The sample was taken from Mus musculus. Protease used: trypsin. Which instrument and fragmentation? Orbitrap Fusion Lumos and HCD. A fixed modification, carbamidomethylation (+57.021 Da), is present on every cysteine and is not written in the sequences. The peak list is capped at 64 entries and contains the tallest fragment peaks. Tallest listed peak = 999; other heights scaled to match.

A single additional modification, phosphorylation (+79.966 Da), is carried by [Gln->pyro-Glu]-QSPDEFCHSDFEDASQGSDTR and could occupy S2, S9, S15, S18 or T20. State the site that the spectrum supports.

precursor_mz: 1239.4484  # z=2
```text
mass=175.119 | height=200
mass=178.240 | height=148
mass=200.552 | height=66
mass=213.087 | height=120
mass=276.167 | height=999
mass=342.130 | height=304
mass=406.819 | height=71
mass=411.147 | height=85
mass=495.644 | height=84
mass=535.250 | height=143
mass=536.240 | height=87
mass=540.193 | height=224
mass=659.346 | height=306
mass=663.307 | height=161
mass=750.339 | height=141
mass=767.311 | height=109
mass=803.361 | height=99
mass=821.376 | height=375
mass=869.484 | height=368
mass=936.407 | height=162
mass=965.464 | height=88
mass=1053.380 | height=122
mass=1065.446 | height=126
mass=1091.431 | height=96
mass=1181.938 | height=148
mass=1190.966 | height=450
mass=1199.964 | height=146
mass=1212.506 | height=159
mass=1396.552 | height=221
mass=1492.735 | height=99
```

With the modification at S9, the peptide reads [Gln->pyro-Glu]-QSPDEFCHS[Phospho]DFEDASQGSDTR. Agreement with y8 at 821.376, y9 at 936.407 and y11 at 1212.506 is found for S9 but not for S15. On the basis of b4 at 411.147 and b5 at 540.193, the site that fits is S9, not S2. Compatible with y6 at 663.307, y8 at 821.376 and y9 at 936.407: S9. Not compatible: S18.

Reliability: 0.99
Fragment ions: y1 (175.119), y2 (276.167), y5 (535.250), y6 (663.307), y7 (750.339), y8 (821.376), y9 (936.407), y10 (1065.446), y11 (1212.506), b4 (411.147), b5 (540.193), y8-H2O (803.361), y13-H3PO4 (1396.552), y14-H3PO4(2+) (767.311), y19-H3PO4(2+) (1091.431), b9-H3PO4 (1053.380), int PD (213.087), int PDE (342.130)